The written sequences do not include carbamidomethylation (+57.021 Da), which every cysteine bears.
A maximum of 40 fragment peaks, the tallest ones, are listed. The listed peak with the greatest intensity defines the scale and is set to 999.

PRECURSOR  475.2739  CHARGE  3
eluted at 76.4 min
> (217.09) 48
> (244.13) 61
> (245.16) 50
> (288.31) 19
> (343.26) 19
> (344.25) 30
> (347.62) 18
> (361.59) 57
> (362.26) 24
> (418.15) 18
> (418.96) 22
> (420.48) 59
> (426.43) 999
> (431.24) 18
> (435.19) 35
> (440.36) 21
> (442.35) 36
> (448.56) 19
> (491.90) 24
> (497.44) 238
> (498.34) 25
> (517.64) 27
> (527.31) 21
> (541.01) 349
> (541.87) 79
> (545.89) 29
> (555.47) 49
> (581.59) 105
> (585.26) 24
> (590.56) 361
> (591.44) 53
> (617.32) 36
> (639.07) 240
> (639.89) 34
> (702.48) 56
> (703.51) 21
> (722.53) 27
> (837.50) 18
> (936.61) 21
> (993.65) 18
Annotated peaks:
217.09,a2
244.13,y2
343.26,y3
344.25,b3
426.43,y12^3 or b8-H2O^2
431.24,b4
435.19,b8^2
442.35,y4
491.90,b9^2
497.44,y9^2
541.01,y10^2
555.47,y5
581.59,y11-H2O^2
585.26,b6
590.56,y11^2
639.07,y12^2
702.48,y6
703.51,y6 isotope
722.53,b7
993.65,y9
Plausible peptides:
  FPVSPGHFLVVPK (near certain, 99%)
Modified residues: none
Formula: C71H106N16O15
Calculated monoisotopic mass: 1422.8024 Da
Error: -1.7 ppm
Share of listed intensity explained: 81%
Protein: HIT domain-containing protein (mhp365, Q600T9)
Protein positions: 33-45
Precursor neutral mass: 1422.800 Da

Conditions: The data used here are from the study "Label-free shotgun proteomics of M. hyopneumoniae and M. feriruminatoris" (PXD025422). Organisms in this study: Mesomycoplasma hyopneumoniae 232 and Mycoplasma feriruminatoris. Washed cell pellets lysed in urea or SDS (FASP) buffer, reduced, alkylated, digested with Lys-C then trypsin, C18 desalted; nanoLC C18 120 min gradient on LTQ-Orbitrap Velos Pro, positive DDA top-20 CID. The sample was digested using trypsin. Precursors were fragmented using CID; instrument: LTQ Orbitrap Velos. Fragment masses are of low resolution, good to about 0.5 m/z.